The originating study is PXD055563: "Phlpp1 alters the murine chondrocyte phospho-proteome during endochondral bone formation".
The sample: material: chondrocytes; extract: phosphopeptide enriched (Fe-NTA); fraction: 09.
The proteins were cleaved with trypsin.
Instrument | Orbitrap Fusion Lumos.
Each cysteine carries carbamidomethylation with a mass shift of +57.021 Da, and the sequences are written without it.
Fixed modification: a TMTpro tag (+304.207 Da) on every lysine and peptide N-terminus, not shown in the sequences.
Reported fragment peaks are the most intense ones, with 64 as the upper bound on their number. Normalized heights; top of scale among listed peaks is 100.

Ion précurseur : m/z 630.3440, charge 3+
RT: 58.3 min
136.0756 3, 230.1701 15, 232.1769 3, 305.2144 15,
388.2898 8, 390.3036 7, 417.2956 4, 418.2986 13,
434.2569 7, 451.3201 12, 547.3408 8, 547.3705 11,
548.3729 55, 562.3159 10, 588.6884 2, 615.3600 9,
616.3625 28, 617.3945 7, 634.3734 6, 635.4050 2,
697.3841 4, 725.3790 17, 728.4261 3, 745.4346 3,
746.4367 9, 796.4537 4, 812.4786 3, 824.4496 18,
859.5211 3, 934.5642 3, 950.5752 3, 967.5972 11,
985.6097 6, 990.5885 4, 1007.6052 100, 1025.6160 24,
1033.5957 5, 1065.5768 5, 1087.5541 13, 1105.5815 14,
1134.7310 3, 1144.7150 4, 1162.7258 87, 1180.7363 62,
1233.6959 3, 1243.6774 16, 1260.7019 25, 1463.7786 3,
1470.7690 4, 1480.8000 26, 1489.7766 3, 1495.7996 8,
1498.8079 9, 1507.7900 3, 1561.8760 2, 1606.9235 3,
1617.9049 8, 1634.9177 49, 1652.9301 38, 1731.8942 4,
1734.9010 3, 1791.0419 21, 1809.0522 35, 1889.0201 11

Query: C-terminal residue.
Residue: lysine (K).

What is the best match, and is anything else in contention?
{"EQYVPPRS[Phospho]PK": 0.99}

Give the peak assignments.
136.08	imm Y
305.21	cleaved tag
434.26	b(1)
451.32	y(1)
548.37	y(2)
562.32	b(2)
617.39	y(3)-H3PO4
697.38	a(3)
725.38	b(3)
796.45	a(4)
824.45	b(4)
967.60	y(6)-H3PO4
1065.58	y(6)
1243.68	b(8)-H3PO4
1889.02	parent

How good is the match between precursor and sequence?
The m/z should be 630.3441 in theory, so the error is -0.2 ppm.